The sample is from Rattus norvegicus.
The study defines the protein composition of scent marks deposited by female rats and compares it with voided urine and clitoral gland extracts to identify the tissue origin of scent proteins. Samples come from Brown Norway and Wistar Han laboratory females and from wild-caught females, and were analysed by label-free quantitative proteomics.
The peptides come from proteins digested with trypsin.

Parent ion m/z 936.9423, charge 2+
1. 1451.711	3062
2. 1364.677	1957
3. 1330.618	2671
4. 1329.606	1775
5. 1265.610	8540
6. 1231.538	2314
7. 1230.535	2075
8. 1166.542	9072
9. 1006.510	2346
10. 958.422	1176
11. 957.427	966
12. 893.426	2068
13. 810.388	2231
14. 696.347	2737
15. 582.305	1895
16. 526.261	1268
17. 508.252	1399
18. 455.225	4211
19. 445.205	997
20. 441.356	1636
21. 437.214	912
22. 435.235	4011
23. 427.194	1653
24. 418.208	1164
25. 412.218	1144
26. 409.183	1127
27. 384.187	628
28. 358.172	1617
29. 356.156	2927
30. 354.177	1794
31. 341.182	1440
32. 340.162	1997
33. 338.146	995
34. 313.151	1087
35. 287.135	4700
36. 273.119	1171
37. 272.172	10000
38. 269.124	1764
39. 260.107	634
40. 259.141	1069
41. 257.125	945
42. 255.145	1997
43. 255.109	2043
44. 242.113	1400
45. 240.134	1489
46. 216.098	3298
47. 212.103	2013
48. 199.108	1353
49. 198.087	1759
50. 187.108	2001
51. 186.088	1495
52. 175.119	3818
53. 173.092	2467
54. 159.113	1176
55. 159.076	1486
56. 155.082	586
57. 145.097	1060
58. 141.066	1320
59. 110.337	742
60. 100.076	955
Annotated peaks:
m/z 175.119: y1
m/z 272.172: y2
m/z 435.235: y3
m/z 582.305: y4
m/z 696.347: y5
m/z 810.388: y6
m/z 957.427: y7
m/z 1230.535: y9
m/z 1329.606: y10
m/z 173.092: b2
m/z 287.135: b4
m/z 358.172: b5
m/z 445.205: b6
m/z 255.145: y2-NH3
m/z 418.208: y3-NH3
m/z 893.426: y7-CH4SO
m/z 1006.510: y8-CH4SO
m/z 1166.542: y9-CH4SO
m/z 1265.610: y10-CH4SO
m/z 1364.677: y11-CH4SO
m/z 1451.711: y12-CH4SO
m/z 155.082: b2-H2O
m/z 212.103: b3-H2O
m/z 269.124: b4-H2O
m/z 340.162: b5-H2O
m/z 427.194: b6-H2O
m/z 526.261: b7-H2O
m/z 145.097: a2
m/z 259.141: a4
m/z 141.066: int TG-H2O
m/z 159.076: int TG
m/z 159.113: int SV-CO
m/z 186.088: int GGA
m/z 187.108: int SV
m/z 198.087: int TGG-H2O
m/z 216.098: int TGG
m/z 260.107: int VC(cam)
m/z 273.119: int GGAS
m/z 1231.538: y9 iso1
m/z 1330.618: y10 iso1
ID: ATGGASVVC(cam)LM(ox)NNFYPR
Certainty: almost certain, 99%
Modified residues: carbamidomethylation on C9 and oxidation on M11; Formula: C80H125N23O25S2; Intensity explained: 77%; Bond coverage: 13 of 16; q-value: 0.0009; Precursor neutral mass: 1871.870 Da; Residues the ladder does not order: A1-T2, C9-L10